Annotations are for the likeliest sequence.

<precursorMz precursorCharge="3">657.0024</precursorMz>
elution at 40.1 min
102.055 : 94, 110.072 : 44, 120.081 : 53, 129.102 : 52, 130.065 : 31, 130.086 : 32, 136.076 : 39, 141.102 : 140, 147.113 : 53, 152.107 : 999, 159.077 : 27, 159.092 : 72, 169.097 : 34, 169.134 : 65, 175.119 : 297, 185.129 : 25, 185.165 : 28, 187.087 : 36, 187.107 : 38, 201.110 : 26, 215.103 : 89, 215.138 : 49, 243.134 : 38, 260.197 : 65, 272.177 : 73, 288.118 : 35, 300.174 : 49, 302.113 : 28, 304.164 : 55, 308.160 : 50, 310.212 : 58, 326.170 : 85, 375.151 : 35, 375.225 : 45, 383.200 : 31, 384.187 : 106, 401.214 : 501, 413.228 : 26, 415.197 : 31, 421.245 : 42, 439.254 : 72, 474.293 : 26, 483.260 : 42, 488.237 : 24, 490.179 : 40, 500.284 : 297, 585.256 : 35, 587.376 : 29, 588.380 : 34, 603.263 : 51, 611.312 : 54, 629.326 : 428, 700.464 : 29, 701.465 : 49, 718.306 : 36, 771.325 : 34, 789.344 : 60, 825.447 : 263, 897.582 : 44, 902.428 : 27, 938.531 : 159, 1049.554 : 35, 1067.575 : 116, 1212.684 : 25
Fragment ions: y1 (175.119), y2 (304.164), y3 (401.214), y3++ (201.110), y4 (500.284), y5 (629.326), y6 (825.447), y6++ (413.228), y7 (938.531), y8 (1067.575), b2 (300.174), b3 (415.197), b6 (718.306), b7 (789.344), b8 (902.428), y3-NH3 (384.187), y4-NH3 (483.260), y5-H2O (611.312), b7-H2O (771.325), a2 (272.177), internal-AL (185.129), internal-LE-CO (215.138), internal-LE (243.134), internal-TDA (288.118), internal-WD (302.113), internal-K[Crotonyl]E-H2O (308.160), internal-LK[Crotonyl] (310.212), internal-K[Crotonyl]E (326.170), internal-STDA (375.151), internal-ELK[Crotonyl]-H2O (421.245), internal-ELK[Crotonyl] (439.254), imm. E (102.055), imm. W (159.092)
Interpretation: IWDSTDALELK[Crotonyl]EVPER 99%
Modified residues: crotonylation on K11; Elemental formula: C88H137N21O30; Mass error: +0.7 ppm; Intensity explained: 59%; Bonds covered: 12 of 15; Source protein: Dihydrolipoyl dehydrogenase (lpdA, P0A9P2); Taxon: Escherichia coli; Neutral mass: 1967.985 Da; Order not shown by the fragments: I1-W2, S4-D6

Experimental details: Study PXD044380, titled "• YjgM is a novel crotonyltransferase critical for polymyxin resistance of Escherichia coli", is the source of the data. The sample material stems from Escherichia coli. Sample details: material: whole-cell protein; genotype: wild type; extract: crotonyl-lysine peptide enrichment. For digestion, trypsin was used. Peptides were fragmented with HCD and the spectra were recorded on Q Exactive.